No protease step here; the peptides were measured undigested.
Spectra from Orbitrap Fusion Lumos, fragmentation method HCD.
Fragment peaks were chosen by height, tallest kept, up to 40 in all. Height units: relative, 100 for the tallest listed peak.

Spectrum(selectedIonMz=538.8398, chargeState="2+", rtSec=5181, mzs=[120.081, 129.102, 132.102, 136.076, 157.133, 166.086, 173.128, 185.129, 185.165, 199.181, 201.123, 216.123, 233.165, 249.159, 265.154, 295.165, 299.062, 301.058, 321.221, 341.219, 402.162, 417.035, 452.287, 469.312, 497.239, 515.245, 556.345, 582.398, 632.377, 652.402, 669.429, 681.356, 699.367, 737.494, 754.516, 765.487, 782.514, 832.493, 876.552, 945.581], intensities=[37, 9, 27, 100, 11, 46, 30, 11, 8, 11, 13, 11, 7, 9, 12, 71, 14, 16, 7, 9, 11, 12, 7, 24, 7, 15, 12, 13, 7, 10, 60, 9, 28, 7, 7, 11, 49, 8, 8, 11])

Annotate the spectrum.
132.10 is y1+, 136.08 is Imm-Y, 173.13 is a2+, 201.12 is b2+, 295.17 is y2+, 341.22 is int(NLI), 469.31 is int(LLKN), 556.35 is b5+, 652.40 is b6-NH3+, 669.43 is b6+, 754.52 is a7+, 765.49 is b7-NH3+, 782.51 is b7+, 876.55 is y7+, 945.58 is b8+

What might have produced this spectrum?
{"SLLKNLIYL": 0.98}

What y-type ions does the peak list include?
y1, y2 and y7.

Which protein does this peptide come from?
Leucine-rich repeat-containing protein 70 (LRRC70, Q7Z2Q7), residues 297 to 305.

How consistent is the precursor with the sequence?
Theory gives m/z 538.8393; the error is then +0.8 ppm.